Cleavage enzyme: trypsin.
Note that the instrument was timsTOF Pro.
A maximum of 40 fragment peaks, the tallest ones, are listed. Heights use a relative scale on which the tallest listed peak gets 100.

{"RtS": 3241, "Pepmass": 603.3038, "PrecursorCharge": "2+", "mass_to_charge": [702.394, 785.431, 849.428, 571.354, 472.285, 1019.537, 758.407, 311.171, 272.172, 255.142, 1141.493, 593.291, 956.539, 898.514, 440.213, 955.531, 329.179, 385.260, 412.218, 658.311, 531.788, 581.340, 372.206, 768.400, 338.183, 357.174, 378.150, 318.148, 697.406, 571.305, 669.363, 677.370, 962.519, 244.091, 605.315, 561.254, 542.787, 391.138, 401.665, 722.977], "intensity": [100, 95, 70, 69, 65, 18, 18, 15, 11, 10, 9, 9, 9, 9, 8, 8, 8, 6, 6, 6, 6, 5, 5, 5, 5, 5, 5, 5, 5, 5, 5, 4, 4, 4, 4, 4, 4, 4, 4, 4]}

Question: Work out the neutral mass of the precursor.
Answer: 1204.593 Da = 2 × (m/z − 1.00728).

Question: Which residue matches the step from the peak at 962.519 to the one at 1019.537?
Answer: The interval measures 57.018 and matches glycine (G), residue mass 57.021.

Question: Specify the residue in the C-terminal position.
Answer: That is arginine (R).

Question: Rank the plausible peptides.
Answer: GEGIM[Oxidation]MVSIPR, 98%

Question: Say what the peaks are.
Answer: 244.091 -> b3; 255.142 -> y2-17; 272.172 -> y2; 318.148 -> internal GIM[Oxidation]; 329.179 -> a4; 357.174 -> b4; 378.150 -> internal M[Oxidation]MV; 385.260 -> y3; 440.213 -> b5-64; 472.285 -> y4; 571.305 -> precursor-64(2+); 571.354 -> y5; 702.394 -> y6; 785.431 -> y7-64; 849.428 -> y7; 898.514 -> y8-64; 955.531 -> y9-64; 956.539 -> y9-64+i; 962.519 -> y8; 1019.537 -> y9